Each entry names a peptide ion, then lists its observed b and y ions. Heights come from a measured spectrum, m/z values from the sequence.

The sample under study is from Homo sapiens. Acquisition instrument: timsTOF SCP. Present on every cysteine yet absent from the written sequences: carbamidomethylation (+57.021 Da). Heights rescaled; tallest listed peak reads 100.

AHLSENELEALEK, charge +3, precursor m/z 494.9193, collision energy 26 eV
276.155 90 y2
322.187 100 b3
460.277 62 y4
538.262 61 b5
589.319 73 y5
652.305 70 b6
702.403 23 y6
781.348 53 b7
831.446 59 y7
894.432 94 b8

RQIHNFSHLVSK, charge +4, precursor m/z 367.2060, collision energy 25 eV
234.145 79 y2
285.167 71 b2
325.180 100 b5(2+)
333.213 73 y3
398.251 43 b3
442.230 79 b7(2+)
535.310 56 b4
583.356 50 y5
649.353 75 b5
796.421 67 b6
883.453 34 b7
1020.512 59 b8

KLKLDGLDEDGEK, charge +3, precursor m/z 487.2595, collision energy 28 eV
384.753 92 b7(2+)
431.693 64 y8(2+)
448.204 52 y4
577.246 50 y5
598.392 30 b5
609.796 55 y11(2+)
692.273 65 y6
768.498 100 b7
1090.490 62 y10

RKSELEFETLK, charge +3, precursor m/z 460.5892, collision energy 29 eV
361.245 47 y3
372.206 100 b6(2+)
490.287 50 y4
501.278 68 b4
560.785 64 b9(2+)
614.362 66 b5
637.356 36 y5
743.405 56 b6
766.398 43 y6